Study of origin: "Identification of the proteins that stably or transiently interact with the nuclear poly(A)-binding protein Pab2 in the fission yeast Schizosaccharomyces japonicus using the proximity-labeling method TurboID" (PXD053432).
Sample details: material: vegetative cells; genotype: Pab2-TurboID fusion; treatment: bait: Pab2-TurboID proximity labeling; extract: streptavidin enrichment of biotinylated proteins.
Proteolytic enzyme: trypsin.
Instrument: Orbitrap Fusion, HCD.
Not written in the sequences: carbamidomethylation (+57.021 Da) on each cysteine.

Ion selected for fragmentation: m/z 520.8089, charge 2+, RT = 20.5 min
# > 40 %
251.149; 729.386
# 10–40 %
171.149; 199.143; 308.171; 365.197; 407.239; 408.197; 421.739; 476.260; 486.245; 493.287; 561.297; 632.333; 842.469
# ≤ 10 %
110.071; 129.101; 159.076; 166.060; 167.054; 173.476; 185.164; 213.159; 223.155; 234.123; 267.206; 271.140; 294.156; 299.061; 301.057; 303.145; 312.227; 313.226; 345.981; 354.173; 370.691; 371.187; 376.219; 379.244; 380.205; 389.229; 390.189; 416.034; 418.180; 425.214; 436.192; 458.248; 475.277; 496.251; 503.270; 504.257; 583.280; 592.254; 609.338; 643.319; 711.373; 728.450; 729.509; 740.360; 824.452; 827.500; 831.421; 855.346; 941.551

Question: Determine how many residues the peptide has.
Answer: 11 residues in total.

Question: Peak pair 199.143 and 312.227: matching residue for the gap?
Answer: The spacing comes out at 113.084. That corresponds to leucine or isoleucine (L/I), residue mass 113.084.

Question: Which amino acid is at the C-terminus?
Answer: Lysine (K)

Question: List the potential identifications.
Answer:
* VVLPAGQAASK - 99%

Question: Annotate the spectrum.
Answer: [(129.101, "y1-H2O"), (159.076, "int AS"), (171.149, "a2"), (185.164, "int VL-CO"), (199.143, "b2"), (213.159, "int VL"), (271.140, "int QAA"), (312.227, "b3"), (365.197, "y8²⁺"), (376.219, "y4"), (421.739, "y9²⁺"), (425.214, "int PAGQA"), (496.251, "int PAGQAA"), (561.297, "y6"), (632.333, "y7"), (711.373, "y8-H2O"), (729.386, "y8"), (824.452, "y9-H2O"), (842.469, "y9")]

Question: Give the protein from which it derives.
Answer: 60S ribosomal protein L6 (rpl6, B6K4V2), residues 16 to 26.